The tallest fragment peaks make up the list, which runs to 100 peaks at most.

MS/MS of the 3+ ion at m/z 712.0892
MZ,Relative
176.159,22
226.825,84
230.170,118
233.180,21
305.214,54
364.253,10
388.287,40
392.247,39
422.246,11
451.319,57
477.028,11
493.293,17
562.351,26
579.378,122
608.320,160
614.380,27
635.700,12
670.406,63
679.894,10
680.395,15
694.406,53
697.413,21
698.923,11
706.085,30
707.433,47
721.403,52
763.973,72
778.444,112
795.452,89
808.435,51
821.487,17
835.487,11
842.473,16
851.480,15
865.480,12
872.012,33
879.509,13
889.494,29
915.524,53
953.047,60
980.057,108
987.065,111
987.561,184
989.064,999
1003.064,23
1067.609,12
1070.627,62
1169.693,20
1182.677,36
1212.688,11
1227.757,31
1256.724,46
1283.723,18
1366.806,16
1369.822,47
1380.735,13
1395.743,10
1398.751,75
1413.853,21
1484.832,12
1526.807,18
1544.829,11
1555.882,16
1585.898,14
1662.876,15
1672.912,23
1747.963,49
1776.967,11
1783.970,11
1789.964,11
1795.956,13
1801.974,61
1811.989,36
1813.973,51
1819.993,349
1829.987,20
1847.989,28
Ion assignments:
| m/z | ion |
|---|---|
| 451.319 | y(1) +K(+304.21) |
| 579.378 | y(2) +Q |
| 694.406 | y(3) +D |
| 795.452 | y(4) +T |
| 1227.757 | y(5) +K(+304.21) |
| 614.380 | y(5)++ |
| 1413.853 | y(7) +SV |
| 707.433 | y(7)++ |
| 763.973 | y(8)++ +I |
| 821.487 | y(9)++ +D |
| 872.012 | y(10)++ +T |
| 392.247 | b(1) +(+304.21)-S |
| 493.293 | b(2) +T |
| 608.320 | b(3) +D |
| 721.403 | b(4) +I |
| 808.435 | b(5) +S |
| 670.406 | b(7)++ +VK(+304.21) |
| 1555.882 | b(9) +TD |
| 778.444 | b(9)++ |
| 842.473 | b(10)++ +Q |
| 562.351 | y(2)-NH3 |
| 698.923 | y(7)-NH3++ |
| 889.494 | b(6)-H2O |
| 364.253 | a(1) |
| 706.085 | p-H2O+++ |
| 305.214 | whole tag |
Match: (+304.21)-STDISVK(+304.21)TDQK(+304.21)
Conf.: firm, 99%
Elemental formula: C74[13C]21H163N17[15N]6O30; Calculated monoisotopic mass: 2133.2463 Da; Matched intensity: 29%; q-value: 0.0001

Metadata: Enzyme used for proteolysis: trypsin. Acquisition was done on Orbitrap Fusion Lumos.